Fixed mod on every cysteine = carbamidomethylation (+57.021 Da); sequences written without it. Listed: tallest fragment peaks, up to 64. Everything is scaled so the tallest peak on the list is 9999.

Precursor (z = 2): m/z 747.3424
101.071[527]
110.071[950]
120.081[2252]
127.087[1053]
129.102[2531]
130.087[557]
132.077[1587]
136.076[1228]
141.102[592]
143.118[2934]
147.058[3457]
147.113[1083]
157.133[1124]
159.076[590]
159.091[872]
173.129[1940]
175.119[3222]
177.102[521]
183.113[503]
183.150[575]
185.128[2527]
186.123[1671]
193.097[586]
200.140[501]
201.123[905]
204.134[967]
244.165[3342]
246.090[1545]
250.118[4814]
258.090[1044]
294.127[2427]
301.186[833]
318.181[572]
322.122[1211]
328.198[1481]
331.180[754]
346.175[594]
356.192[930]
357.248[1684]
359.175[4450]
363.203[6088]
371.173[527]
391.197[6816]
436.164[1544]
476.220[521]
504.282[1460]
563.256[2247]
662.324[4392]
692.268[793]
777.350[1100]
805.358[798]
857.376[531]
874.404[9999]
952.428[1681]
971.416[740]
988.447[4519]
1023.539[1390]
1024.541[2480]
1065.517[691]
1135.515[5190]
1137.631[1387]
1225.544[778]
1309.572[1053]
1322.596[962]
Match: no peptide assigned
Precursor neutral mass: 1492.670 Da

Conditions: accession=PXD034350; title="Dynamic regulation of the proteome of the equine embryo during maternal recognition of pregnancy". The sample is from Equus caballus. Recorded for this sample: material: embryo (conceptus). The digesting enzyme was trypsin. The instrument in this experiment was Q Exactive HF; ions were fragmented by HCD.